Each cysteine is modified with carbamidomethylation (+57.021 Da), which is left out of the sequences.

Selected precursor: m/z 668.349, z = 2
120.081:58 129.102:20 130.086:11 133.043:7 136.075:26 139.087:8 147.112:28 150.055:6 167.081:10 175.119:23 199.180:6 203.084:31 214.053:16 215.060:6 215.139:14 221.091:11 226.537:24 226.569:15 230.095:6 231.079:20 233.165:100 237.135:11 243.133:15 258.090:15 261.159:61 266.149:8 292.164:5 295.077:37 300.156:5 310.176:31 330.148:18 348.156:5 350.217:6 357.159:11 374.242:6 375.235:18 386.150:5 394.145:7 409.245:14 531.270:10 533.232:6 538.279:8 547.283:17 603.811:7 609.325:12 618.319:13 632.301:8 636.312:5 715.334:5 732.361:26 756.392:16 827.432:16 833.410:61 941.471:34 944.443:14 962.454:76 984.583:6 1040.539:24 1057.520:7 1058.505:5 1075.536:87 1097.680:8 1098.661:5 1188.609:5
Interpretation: FIIETNAGN(deam)TVR
ID confidence: confident, 98%
PTMs: deamidation on N9
Theoretical neutral mass: 1334.6830 Da
Intensity explained: 50%
Bonds covered: 8 of 11
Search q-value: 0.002
From protein: Peptide ABC transporter substrate-binding protein (CBS1_06675, A0ABX5QSF3)
Position in protein: 409-420
Protein's organism: Fervidobacterium changbaicum
Precursor neutral mass: 1334.683 Da
Order taken from the database: F1-I2, G8-N9, T10-V11
Peak identities: y(1)+ +R 175.119, y(3)+ +TV 375.235, y(5)+ +GN(deam) 547.283, y(6)+ +A 618.319, y(7)+ +N 732.361, y(8)+ +T 833.410, y(9)+ +E 962.454, y(10)+ +I 1075.536, b(2)+ +FI 261.159, b(3)+ +I 374.242, y(7)-NH3+ 715.334, y(10)-H2O+ 1057.520, y(10)-NH3+ 1058.505, b(9)-NH3+ 944.443, a(2)+ 233.165, int(IE-CO) 215.139, int(IE) 243.133, immonium F 120.081

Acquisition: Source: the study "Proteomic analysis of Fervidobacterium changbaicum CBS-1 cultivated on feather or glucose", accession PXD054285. Biological source: Fervidobacterium changbaicum. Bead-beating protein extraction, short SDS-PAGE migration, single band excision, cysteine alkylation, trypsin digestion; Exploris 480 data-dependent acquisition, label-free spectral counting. Experimental condition: strain: CBS-1; genome: CP026721. Cleaved with trypsin. Measured on Orbitrap Exploris 480.